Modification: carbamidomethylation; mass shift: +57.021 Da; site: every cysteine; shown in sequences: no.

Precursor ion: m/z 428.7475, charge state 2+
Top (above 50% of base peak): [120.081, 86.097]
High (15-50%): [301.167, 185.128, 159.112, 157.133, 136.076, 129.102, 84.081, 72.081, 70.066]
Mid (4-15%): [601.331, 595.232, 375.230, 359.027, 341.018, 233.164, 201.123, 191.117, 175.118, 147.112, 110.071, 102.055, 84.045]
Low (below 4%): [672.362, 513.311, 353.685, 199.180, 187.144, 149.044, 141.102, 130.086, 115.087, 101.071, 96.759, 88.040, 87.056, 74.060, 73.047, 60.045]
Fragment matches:
86.097  L/I immonium
185.128  b2
157.133  a2
301.167  y5(2+)
70.066  P immonium
175.118  y1
601.331  y5
201.123  SL internal
84.045  E-18 immonium
102.055  E immonium
375.230  y3
672.362  y6
60.045  S immonium
Best match: IAAPESLR, 95%
Modifications: none; Chemical formula: C37H65N11O12; Precursor error: -1.1 ppm; Share of listed intensity explained: 50%; Backbone bonds with an ion: 4 of 7; Observed mass: 855.480 Da; Order not fixed by the main ion series: I1-A2, P4-E5, S6-L7

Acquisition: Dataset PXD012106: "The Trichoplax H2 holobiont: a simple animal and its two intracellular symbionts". The sample derives from Trichoplax sp. H2. Sample conditions: material: whole animals. Digestion enzyme: trypsin. Fragmentation was carried out by HCD, with Q Exactive as the instrument.